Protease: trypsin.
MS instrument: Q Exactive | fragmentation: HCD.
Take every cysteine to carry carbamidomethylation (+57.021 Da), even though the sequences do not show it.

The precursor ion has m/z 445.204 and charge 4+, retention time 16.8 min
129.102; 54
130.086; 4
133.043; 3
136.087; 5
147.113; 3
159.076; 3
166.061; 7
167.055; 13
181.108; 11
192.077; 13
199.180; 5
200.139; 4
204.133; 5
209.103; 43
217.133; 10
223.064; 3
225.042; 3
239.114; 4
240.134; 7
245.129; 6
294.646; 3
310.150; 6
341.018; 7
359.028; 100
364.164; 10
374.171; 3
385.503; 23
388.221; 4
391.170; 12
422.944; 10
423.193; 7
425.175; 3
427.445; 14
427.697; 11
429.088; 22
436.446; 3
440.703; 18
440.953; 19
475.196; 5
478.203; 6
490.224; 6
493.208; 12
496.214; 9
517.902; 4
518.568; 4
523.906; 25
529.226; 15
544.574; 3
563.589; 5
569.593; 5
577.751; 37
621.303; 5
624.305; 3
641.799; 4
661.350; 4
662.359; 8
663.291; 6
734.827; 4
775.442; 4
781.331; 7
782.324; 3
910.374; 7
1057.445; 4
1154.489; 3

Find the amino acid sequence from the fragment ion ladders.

The neutral mass is 1776.787 Da for the 4+ precursor at m/z 445.204.

y series, read from the C-terminus, starting from water plus a proton (19.018):
y1 147.113: +128.095 = K
y2 204.133: +57.020 = G
y3 364.164: +160.031 = C(+57.02)
y4 493.208: +129.044 = E
y5 621.303: +128.095 = K
y6 781.331: +160.028 = C(+57.02)
y7 910.374: +129.043 = E
y8 1057.445: +147.071 = F
y9 1154.489: +97.044 = P
From the last y ion to the intact peptide (MH+): 623.31 = a stretch that the mass alone does not identify

We read the b series from the N-terminus, starting from a proton (1.007):
b2 209.103: +208.096 = a gap that could be A + H
b3 310.150: +101.047 = T
b? 496.214: +186.064 = a gap that could be W, or A + D, or E + G
b? 624.305: +128.091 = K

Together the steps give (208.096 Da)T(186.064 Da)KPFECKECGK, with each open stretch written as its mass.

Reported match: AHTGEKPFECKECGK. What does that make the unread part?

Gap 208.096 -> AH (208.096)
Gap 186.064 -> GE (186.064)
Whole peptide: calculated 1776.792 Da, measured 1776.787.

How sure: very strong, 99%
Peak annotations: 129.102 [y1-H2O]; 209.103 [b2]; 577.751 [y9^2]; 523.906 [y13^3]; 385.503 [y9^3]; 440.953 [p-NH3^4]; 440.703 [p-H2O^4]; 529.226 [y8^2]; 427.445 [y14^4]; 391.170 [y6^2]; 493.208 [y4]; 427.697 [y14^4 M+1]; 181.108 [a2]; 364.164 [y3]; 217.133 [PF-CO internal]; 496.214 [b5]; 910.374 [y7]; 781.331 [y6]; 245.129 [PF internal]; 478.203 [b5-H2O]; 310.150 [b3]; 490.224 [y12^3]; 475.196 [y4-H2O]; 621.303 [y5]; 204.133 [y2]; 569.593 [y14^3]; 1057.445 [y8]; 734.827 [y12^2]; 641.799 [y10^2]; 130.086 [y1-NH3]; 239.114 [HT internal]; 147.113 [y1]; 159.076 [TG internal]; 624.305 [b6]; 544.574 [b14^3]; 133.043 [C(cam) immonium]; 425.175 [HTGE internal]; 374.171 [PFE internal]; 1154.489 [y9]